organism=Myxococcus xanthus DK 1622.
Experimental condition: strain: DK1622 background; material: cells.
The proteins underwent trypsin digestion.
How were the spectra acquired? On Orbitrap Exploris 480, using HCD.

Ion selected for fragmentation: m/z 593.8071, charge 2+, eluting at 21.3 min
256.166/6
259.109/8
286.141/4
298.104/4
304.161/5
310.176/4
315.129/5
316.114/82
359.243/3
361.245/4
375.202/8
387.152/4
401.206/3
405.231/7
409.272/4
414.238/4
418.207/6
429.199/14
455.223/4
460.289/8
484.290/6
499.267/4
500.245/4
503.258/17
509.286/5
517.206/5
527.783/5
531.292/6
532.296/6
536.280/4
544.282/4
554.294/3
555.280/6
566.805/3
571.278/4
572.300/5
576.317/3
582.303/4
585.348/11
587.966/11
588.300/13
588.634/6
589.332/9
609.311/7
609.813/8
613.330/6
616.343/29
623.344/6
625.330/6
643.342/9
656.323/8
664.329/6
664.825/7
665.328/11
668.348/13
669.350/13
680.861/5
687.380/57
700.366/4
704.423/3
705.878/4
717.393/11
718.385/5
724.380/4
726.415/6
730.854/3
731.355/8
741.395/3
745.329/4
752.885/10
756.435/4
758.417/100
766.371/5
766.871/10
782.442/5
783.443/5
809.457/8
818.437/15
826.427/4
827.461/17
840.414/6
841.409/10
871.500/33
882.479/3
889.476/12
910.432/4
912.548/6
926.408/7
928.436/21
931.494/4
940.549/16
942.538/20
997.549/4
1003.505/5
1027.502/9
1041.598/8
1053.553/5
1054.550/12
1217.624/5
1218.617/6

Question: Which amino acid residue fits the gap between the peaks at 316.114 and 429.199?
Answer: The gap comes to 113.085. The residue that fits is leucine or isoleucine (L/I), residue mass 113.084.

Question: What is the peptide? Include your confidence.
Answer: DEALAALQAER
Probability: 0.99

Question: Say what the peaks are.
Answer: 304.161: y2; 375.202: y3; 503.258: y4; 616.343: y5; 687.380: y6; 758.417: y7; 871.500: y8; 942.538: y9; 316.114: b3; 429.199: b4; 571.278: b6; 741.395: y7-NH3; 1054.550: y10-NH3; 527.783: y10-NH3^2; 298.104: b3-H2O; 401.206: a4; 256.166: int. ALA

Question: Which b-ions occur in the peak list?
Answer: b3, b4 and b6.

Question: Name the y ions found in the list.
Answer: y2, y3, y4, y5, y6, y7, y8 and y9.

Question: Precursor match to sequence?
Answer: Computed m/z 593.8068, giving +0.6 ppm error.

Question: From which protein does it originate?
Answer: Uncharacterized protein (MXAN_0159, Q1DFY1), residues 114 to 124.